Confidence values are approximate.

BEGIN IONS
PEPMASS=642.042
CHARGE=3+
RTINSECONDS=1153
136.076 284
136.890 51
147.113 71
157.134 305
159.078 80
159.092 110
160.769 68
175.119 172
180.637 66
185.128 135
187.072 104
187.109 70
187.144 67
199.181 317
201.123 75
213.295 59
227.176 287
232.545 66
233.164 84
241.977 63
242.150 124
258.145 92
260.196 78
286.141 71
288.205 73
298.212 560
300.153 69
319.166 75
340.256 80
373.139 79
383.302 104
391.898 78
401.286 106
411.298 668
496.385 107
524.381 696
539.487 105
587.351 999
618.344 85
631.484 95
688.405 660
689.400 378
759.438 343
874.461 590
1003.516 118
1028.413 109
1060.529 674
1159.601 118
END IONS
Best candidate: IAILLIQVGEDATGEILR
Estimated confidence: near certain, 99%
Chemical formula: C86H150N22O27
Calculated monoisotopic mass: 1923.1041 Da
Backbone bonds with an ion: 14 of 17
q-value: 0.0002
Protein: Flagellar motor switch protein FliG (fliG, A0A7K1NYP5)
Protein positions: 22-39
Taxon: Helicobacter pylori
Stretches of unproven order: I1-A2, I6-Q7, G14-E15
Fragment ions: 157.134 = a2; 159.078 = int(TG); 175.119 = y1; 185.128 = b2; 187.072 = int(GE); 199.181 = int(IL-CO); 227.176 = int(IL); 242.150 = int(IQ); 286.141 = int(VGE); 288.205 = y2; 298.212 = b3; 300.153 = int(GEI); 373.139 = int(GEDA); 383.302 = a4; 401.286 = y3; 411.298 = b4; 496.385 = a5; 524.381 = b5; 587.351 = y5; 688.405 = y6; 759.438 = y7; 874.461 = y8; 1003.516 = y9; 1060.529 = y10; 1159.601 = y11

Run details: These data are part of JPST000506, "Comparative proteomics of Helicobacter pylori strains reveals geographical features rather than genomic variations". Recorded for this sample: organism: Helicobacter pylori. The peptides come from proteins digested with trypsin.